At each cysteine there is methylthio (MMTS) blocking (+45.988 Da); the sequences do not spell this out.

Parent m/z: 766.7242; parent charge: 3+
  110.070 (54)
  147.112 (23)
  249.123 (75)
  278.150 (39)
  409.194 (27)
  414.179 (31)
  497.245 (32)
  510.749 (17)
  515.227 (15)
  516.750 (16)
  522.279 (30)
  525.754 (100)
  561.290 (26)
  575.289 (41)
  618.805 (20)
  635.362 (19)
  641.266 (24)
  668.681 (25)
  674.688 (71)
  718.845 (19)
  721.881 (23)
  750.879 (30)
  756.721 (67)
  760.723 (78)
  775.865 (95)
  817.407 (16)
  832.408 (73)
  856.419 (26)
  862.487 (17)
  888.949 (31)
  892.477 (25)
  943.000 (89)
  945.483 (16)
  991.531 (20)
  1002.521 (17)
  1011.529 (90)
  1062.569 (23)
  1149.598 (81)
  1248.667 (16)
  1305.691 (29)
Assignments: 147.112 = y1 | 278.150 = y2 | 409.194 = y3 | 522.279 = y4 | 635.362 = y5 | 862.487 = y7 | 991.531 = y8 | 1062.569 = y9 | 1149.598 = y10 | 1248.667 = y11 | 1305.691 = y12 | 721.881 = y13++ | 892.477 = y16++ | 943.000 = y17++ | 1011.529 = y18++ | 674.688 = y18+++ | 414.179 = b3 | 515.227 = b4 | 856.419 = b7 | 497.245 = b8++ | 525.754 = b9++ | 575.289 = b10++ | 618.805 = b11++ | 718.845 = b13++ | 775.865 = b14++ | 832.408 = b15++ | 888.949 = b16++ | 945.483 = b17++ | 1002.521 = y18-H2O++ | 516.750 = b9-H2O++ | 249.123 = a2 | 760.723 = parent-H2O+++ | 110.070 = H immonium
Matches: {"(+26.02)-SYHTLIDHGVSAENIILMMK": "30%", "something else": "70%"}
Precursor neutral mass: 2297.151 Da

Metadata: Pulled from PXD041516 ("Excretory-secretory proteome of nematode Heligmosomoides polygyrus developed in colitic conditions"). Organism: Heligmosomoides polygyrus bakeri. Conditions of this sample: material: excretory-secretory products; time: L4 stage (6 days post infection). The enzyme used for digestion was trypsin. Data acquired on LTQ Orbitrap Elite.